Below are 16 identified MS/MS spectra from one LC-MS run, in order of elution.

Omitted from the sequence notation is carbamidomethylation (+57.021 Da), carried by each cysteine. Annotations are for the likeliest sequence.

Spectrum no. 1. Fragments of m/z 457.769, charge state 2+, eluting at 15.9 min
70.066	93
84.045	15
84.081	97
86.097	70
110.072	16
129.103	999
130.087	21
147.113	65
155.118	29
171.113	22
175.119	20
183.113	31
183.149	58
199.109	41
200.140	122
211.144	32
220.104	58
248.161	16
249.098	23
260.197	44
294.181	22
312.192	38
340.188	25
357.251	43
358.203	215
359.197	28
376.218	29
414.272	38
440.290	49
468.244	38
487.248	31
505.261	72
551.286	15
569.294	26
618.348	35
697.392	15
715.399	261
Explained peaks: 70.066 -> immonium P; 84.045 -> immonium E-H2O; 84.081 -> immonium K-NH3; 86.097 -> immonium L/I; 129.103 -> y1-H2O; 130.087 -> y1-NH3; 147.113 -> y1; 183.113 -> b2-NH3; 200.140 -> b2; 248.161 -> y2; 340.188 -> int PIE; 358.203 -> y6++; 359.197 -> y3-NH3; 376.218 -> y3; 468.244 -> int PIEQ; 487.248 -> y4-H2O; 505.261 -> y4; 569.294 -> int PIEQT; 618.348 -> y5; 697.392 -> y6-H2O; 715.399 -> y6
First choice: AKPIEQTK - very high, 99%
Bonds covered: 6 of 7
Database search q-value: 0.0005

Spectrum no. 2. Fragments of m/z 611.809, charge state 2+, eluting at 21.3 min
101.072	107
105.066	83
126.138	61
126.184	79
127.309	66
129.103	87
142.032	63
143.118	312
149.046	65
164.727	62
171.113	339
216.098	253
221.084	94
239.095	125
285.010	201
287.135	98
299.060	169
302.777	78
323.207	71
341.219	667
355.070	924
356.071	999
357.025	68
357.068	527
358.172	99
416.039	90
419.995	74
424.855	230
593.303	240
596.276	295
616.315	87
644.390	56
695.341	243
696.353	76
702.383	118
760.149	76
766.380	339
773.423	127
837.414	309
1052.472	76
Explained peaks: 101.072 -> immonium Q; 129.103 -> y1-H2O; 143.118 -> a2; 171.113 -> b2; 287.135 -> int ASQ; 358.172 -> int ASQA; 596.276 -> y5; 695.341 -> y6; 702.383 -> y7-CH4SO; 766.380 -> y7; 837.414 -> y8
First choice: VASQAAVSNM[+15.9949]TK - high, 90%
Bonds covered: 5 of 11
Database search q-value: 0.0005

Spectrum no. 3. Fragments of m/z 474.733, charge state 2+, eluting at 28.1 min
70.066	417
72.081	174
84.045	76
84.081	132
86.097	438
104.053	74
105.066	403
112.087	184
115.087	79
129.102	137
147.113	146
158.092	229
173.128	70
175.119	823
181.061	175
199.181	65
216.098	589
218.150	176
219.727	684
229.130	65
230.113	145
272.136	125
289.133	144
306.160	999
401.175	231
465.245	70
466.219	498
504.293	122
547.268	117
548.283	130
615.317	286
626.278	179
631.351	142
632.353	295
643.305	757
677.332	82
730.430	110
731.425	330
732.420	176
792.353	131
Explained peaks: 84.045 -> immonium E-H2O; 86.097 -> immonium L/I; 104.053 -> immonium M; 112.087 -> immonium R-NH3; 158.092 -> y1-NH3; 175.119 -> y1; 272.136 -> b2; 289.133 -> y2-NH3; 306.160 -> y2; 401.175 -> b3; 466.219 -> precursor-NH3++; 548.283 -> y4; 626.278 -> b5-NH3; 643.305 -> b5; 677.332 -> y5; 792.353 -> y6
First choice: RDEIEMR - very high, 99%
Bonds covered: 5 of 6
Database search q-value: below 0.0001

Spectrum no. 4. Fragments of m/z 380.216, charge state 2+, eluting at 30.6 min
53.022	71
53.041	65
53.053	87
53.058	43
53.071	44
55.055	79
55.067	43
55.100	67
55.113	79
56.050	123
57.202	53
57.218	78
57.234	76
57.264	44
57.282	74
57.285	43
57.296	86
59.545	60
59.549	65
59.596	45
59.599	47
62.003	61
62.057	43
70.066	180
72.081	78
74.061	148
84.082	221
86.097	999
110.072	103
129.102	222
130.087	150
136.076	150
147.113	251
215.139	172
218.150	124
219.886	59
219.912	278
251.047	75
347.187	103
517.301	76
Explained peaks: 84.082 -> immonium K-NH3; 86.097 -> immonium L/I; 129.102 -> y1-H2O; 130.087 -> y1-NH3; 147.113 -> y1; 215.139 -> a2; 218.150 -> y2; 517.301 -> y5
First choice: LEDAIAK - high, 95%
Bonds covered: 3 of 6
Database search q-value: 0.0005

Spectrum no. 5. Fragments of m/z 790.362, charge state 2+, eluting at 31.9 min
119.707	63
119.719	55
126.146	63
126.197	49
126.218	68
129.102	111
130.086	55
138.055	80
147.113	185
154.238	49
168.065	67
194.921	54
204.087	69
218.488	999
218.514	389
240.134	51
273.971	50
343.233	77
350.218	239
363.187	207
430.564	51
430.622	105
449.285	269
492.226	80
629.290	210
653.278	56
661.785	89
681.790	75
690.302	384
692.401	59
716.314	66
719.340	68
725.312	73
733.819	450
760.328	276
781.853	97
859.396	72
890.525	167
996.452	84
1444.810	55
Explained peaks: 129.102 -> y1-H2O; 130.086 -> y1-NH3; 147.113 -> y1; 240.134 -> b3-H2O; 363.187 -> y3; 492.226 -> y4; 629.290 -> y5; 653.278 -> y11-NH3++; 661.785 -> y11++; 681.790 -> y12-NH3++; 690.302 -> y12++; 725.312 -> y13-NH3++; 733.819 -> y13++; 760.328 -> y6; 781.853 -> precursor-NH3++; 859.396 -> y7; 996.452 -> y8
First choice: ISGPDNHVMHESEK - very high, 99%
Bonds covered: 10 of 13
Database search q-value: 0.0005

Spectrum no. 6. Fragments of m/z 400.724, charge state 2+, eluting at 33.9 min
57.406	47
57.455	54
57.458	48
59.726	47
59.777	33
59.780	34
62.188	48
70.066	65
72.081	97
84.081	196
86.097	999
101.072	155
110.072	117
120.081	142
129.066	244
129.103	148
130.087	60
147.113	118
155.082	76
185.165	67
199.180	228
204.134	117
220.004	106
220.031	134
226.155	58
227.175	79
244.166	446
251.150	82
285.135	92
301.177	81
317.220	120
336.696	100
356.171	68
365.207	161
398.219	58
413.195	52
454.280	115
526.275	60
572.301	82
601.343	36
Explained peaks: 84.081 -> immonium K-NH3; 86.097 -> immonium L/I; 101.072 -> a2; 110.072 -> immonium H; 120.081 -> immonium F; 129.066 -> b2; 129.103 -> y1-H2O; 130.087 -> y1-NH3; 147.113 -> y1; 204.134 -> y2; 251.150 -> int HL; 285.135 -> int FH; 301.177 -> y5++; 317.220 -> y3; 336.696 -> y6++; 356.171 -> int AFH; 365.207 -> y7++; 398.219 -> int FHL; 413.195 -> int GAFH; 454.280 -> y4; 601.343 -> y5
First choice: AGAFHLGK - very high, 99%
Bonds covered: 7 of 7
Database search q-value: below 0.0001

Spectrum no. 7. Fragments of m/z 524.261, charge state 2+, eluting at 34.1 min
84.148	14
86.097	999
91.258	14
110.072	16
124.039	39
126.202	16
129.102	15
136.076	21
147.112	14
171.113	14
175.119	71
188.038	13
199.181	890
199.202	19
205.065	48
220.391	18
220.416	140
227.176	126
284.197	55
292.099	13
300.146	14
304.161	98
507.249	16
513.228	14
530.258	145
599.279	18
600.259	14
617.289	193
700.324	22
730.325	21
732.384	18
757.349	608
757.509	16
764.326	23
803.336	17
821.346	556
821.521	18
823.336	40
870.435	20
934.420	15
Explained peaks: 86.097 -> immonium L/I; 171.113 -> int IG; 175.119 -> y1; 199.181 -> a2; 205.065 -> int GM[+15.9949]; 227.176 -> b2; 284.197 -> b3; 292.099 -> int GM[+15.9949]S; 300.146 -> y5-H2O++; 304.161 -> y2; 513.228 -> y4-NH3; 530.258 -> y4; 599.279 -> y5-H2O; 600.259 -> y5-NH3; 617.289 -> y5; 700.324 -> y6-CH4SO; 757.349 -> y7-CH4SO; 764.326 -> y6; 803.336 -> y7-H2O; 821.346 -> y7; 870.435 -> y8-CH4SO
First choice: LIGM[+15.9949]SPEER - very high, 99%
Bonds covered: 6 of 8
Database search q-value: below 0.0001

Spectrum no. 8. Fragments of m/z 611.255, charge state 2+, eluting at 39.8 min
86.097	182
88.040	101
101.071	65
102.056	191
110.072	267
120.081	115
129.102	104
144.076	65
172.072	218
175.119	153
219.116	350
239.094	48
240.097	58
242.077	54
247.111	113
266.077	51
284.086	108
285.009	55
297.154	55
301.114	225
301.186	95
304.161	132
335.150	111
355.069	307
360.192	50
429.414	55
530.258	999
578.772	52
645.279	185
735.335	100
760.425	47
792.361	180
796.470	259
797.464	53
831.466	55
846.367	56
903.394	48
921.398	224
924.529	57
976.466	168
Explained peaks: 88.040 -> immonium D; 102.056 -> immonium E; 120.081 -> immonium F; 144.076 -> a2; 172.072 -> b2; 175.119 -> y1; 284.086 -> b3-NH3; 301.114 -> b3; 304.161 -> y2; 530.258 -> y4; 645.279 -> y5; 792.361 -> y6; 903.394 -> y7-H2O; 921.398 -> y7
First choice: NGEEFDPEER - very high, 99%
Bonds covered: 7 of 9
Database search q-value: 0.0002

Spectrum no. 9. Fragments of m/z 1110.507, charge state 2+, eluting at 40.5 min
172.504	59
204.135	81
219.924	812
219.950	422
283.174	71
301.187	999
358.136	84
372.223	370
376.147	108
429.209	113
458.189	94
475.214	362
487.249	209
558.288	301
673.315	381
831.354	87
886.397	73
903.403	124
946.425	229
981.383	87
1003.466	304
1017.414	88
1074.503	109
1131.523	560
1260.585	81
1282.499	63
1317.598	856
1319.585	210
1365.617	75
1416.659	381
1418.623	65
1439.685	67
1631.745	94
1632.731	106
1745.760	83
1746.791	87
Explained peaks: 204.135 -> y2; 283.174 -> y3-H2O; 301.187 -> y3; 358.136 -> b4-H2O; 372.223 -> y4; 376.147 -> b4; 429.209 -> int VNSQ; 458.189 -> b5-NH3; 475.214 -> b5; 487.249 -> y5; 558.288 -> y6; 673.315 -> y7; 886.397 -> b9-NH3; 903.403 -> b9; 1003.466 -> y11; 1074.503 -> y12; 1131.523 -> y13; 1260.585 -> y14; 1317.598 -> y15; 1416.659 -> y16; 1631.745 -> y18
First choice: SSSNVNSQVGEGAGSSVDADAPGK - very high, 99%
Bonds covered: 15 of 23
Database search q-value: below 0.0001

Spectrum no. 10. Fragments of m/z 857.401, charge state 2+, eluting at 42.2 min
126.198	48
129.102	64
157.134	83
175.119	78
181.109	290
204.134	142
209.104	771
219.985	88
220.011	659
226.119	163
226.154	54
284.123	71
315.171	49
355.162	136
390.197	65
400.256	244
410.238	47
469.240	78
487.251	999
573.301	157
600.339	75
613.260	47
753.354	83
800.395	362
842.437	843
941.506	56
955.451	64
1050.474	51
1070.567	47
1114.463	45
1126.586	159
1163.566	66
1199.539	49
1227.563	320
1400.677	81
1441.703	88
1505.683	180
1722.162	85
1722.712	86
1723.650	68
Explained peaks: 129.102 -> y1-H2O; 181.109 -> a2; 204.134 -> y2; 209.104 -> b2; 226.119 -> int PQ; 284.123 -> int PGE; 315.171 -> y3-H2O; 355.162 -> int PQE; 390.197 -> y4; 469.240 -> y5-H2O; 487.251 -> y5; 600.339 -> y6; 753.354 -> y13++; 1114.463 -> b9; 1227.563 -> b10; 1441.703 -> y13-CH4SO; 1505.683 -> y13
First choice: HAPQEM[+15.9949]EQFLPGEGK - high, 90%
Bonds covered: 5 of 14
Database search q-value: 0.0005

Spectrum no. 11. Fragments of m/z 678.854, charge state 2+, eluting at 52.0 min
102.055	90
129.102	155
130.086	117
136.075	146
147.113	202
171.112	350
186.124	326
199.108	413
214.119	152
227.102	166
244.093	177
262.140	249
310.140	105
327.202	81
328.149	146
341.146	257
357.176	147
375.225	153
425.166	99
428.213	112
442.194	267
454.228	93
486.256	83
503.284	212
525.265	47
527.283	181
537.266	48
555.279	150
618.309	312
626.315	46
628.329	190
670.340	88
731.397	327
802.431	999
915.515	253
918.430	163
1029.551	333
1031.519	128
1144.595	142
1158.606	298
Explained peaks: 102.055 -> immonium E; 129.102 -> y1-H2O; 130.086 -> y1-NH3; 147.113 -> y1; 171.112 -> a2; 199.108 -> b2; 227.102 -> int PE; 244.093 -> int EN; 262.140 -> y2; 310.140 -> b3-H2O; 328.149 -> b3; 341.146 -> int PEN; 357.176 -> int ENI; 375.225 -> y3; 425.166 -> b4-NH3; 428.213 -> int ENIA; 442.194 -> b4; 454.228 -> int PENI; 486.256 -> y4-NH3; 503.284 -> y4; 525.265 -> int PENIA; 527.283 -> a5; 537.266 -> b5-H2O; 555.279 -> b5; 618.309 -> y5; 626.315 -> b6; 628.329 -> y11++; 670.340 -> precursor-NH3++; 731.397 -> y6; 802.431 -> y7; 915.515 -> y8; 1029.551 -> y9; 1158.606 -> y10
First choice: TPENIAIDQLDK - very high, 99%
Bonds covered: 11 of 11
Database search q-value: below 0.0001
Likely also present: NVIIEQSWGSPK, charge 2, m/z 679.36; its peaks: 214.119 -> b2; 327.202 -> b3; 918.430 -> y8; 1031.519 -> y9; 1144.595 -> y10

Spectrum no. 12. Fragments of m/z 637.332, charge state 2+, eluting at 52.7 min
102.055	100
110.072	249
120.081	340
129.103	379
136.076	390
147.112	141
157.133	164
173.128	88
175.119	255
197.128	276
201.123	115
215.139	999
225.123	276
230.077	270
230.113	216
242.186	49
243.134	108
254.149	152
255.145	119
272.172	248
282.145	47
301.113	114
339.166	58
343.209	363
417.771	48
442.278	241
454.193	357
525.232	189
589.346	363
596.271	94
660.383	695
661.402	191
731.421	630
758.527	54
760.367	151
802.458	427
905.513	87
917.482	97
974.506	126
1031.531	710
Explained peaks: 102.055 -> a1; 120.081 -> immonium F; 175.119 -> y1; 215.139 -> a2; 225.123 -> b2-H2O; 230.077 -> int GGD; 243.134 -> b2; 255.145 -> y2-NH3; 272.172 -> y2; 282.145 -> b3-H2O; 301.113 -> int GGDA; 339.166 -> b4-H2O; 343.209 -> y3; 442.278 -> y4; 454.193 -> b5-H2O; 525.232 -> b6-H2O; 589.346 -> y5; 596.271 -> b7-H2O; 660.383 -> y6; 731.421 -> y7; 802.458 -> y8; 917.482 -> y9; 974.506 -> y10; 1031.531 -> y11
First choice: ELGGDAAAFVAPR - very high, 99%
Bonds covered: 11 of 12
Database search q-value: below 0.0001

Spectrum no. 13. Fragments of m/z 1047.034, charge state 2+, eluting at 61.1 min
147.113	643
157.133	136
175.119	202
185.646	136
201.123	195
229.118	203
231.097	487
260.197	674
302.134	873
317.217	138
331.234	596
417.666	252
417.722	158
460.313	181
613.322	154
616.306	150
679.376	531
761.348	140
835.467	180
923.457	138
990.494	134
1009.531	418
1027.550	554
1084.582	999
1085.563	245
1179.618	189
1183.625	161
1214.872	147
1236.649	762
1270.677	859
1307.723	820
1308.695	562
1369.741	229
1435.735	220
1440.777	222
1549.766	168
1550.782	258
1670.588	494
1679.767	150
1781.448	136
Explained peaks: 147.113 -> y1; 231.097 -> b2; 260.197 -> y2; 302.134 -> b3; 317.217 -> y3; 679.376 -> y6; 835.467 -> y8; 923.457 -> y20-NH3++; 1009.531 -> y10; 1179.618 -> y12; 1236.649 -> y13; 1435.735 -> y16
First choice: TEALENGAAGGLSSGVSQFGLK - very high, 99%
Bonds covered: 11 of 21
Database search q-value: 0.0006

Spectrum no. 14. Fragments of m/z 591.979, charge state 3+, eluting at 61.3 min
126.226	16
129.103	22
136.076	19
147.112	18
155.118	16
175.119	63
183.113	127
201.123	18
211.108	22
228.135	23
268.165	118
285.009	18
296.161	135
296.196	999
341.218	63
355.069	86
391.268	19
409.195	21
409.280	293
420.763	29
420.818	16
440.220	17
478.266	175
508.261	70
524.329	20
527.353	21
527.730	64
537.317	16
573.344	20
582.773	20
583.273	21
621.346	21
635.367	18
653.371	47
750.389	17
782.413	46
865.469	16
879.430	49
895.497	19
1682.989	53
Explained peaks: 175.119 -> y1; 409.195 -> b3; 440.220 -> b7++; 508.261 -> b4; 524.329 -> y4; 621.346 -> b5; 635.367 -> y5-H2O; 653.371 -> y5; 750.389 -> b6; 782.413 -> y6; 879.430 -> b7; 895.497 -> y7
First choice: RHDVIEELEEHLVR - high, 90%
Bonds covered: 9 of 13
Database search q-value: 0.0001

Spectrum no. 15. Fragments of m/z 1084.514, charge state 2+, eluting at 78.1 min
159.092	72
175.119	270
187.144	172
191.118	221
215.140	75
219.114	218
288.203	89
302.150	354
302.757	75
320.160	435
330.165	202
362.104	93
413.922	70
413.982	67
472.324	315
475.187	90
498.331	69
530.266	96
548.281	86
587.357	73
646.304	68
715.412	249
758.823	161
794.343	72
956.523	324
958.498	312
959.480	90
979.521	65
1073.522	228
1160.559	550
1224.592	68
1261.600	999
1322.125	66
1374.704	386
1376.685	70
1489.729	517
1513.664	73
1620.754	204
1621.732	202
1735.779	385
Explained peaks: 175.119 -> y1; 187.144 -> int TI-CO; 191.118 -> a2; 215.140 -> int TI; 219.114 -> b2; 288.203 -> y2; 302.150 -> b3-H2O; 320.160 -> b3; 330.165 -> int TID; 362.104 -> int DMD; 472.324 -> y4; 475.187 -> int IDMD; 530.266 -> b5-H2O; 548.281 -> b5; 587.357 -> y5; 715.412 -> y6; 794.343 -> b7; 958.498 -> y8; 1073.522 -> y9; 1160.559 -> y10; 1261.600 -> y11; 1374.704 -> y12; 1489.729 -> y13; 1620.754 -> y14; 1735.779 -> y15
First choice: AFTIDMDITSDQDQDAIIR - very high, 99%
Bonds covered: 15 of 18
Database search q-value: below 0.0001

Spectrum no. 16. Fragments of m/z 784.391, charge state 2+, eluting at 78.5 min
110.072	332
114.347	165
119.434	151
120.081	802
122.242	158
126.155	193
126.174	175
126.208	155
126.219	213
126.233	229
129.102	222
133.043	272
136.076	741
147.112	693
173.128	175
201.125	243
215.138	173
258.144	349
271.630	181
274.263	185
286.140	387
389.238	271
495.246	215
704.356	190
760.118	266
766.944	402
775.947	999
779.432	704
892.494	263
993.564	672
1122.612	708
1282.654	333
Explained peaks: 129.102 -> y1-H2O; 133.043 -> immonium C(cam); 136.076 -> immonium Y; 147.112 -> y1; 215.138 -> int TI; 258.144 -> a3; 286.140 -> b3; 389.238 -> y3; 779.432 -> y6; 993.564 -> y8; 1122.612 -> y9; 1282.654 -> y10
First choice: DGLCETIYNLLEK - very high, 99%
Bonds covered: 6 of 12
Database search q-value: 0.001

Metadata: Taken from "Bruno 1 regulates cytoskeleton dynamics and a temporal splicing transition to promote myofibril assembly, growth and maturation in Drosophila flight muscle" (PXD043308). Sample organism: Drosophila melanogaster. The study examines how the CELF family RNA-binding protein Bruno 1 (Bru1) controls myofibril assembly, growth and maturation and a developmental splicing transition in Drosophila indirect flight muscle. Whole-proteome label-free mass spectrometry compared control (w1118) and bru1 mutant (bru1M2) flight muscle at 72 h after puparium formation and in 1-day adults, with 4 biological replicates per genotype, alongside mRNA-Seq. Recorded for this sample: material: flight muscle. Proteins were cut into peptides with trypsin. Acquired on Q Exactive HF with HCD.